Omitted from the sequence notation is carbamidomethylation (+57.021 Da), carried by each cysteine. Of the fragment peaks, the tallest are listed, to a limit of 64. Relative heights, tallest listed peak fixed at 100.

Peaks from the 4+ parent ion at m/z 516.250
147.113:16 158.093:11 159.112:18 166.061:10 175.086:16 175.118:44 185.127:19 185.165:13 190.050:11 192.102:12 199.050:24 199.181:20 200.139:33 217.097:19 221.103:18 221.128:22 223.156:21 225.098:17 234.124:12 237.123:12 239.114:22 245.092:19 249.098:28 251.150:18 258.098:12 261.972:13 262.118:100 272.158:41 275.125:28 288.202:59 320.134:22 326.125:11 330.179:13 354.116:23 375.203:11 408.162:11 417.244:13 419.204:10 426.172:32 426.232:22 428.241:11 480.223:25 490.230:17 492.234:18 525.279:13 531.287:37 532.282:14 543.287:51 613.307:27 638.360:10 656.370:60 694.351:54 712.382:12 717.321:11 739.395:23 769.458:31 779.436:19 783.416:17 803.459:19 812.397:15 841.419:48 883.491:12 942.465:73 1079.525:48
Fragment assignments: {"y1-NH3": 158.093, "y1": 175.118, "y2": 288.202, "y3": 417.244, "y4": 531.287, "y5": 694.351, "y6": 841.419, "y7": 942.465, "y8": 1079.525}
Suggested sequence: [Carbamyl]-DMEKIWHHTFYNELR, 90%
Chemical formula: C93H132N26O26S
Intensity explained: 25%
Cleavages seen: 8 of 14
Measured neutral mass: 2060.971 Da

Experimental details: Sample species: Homo sapiens. Sample details: material: eutopic endometrial stromal cells; clinical group: control (no endometriosis); method: SILAC spike-in standard, Q Exactive LC-MS/MS. MS2 fragmentation method: HCD.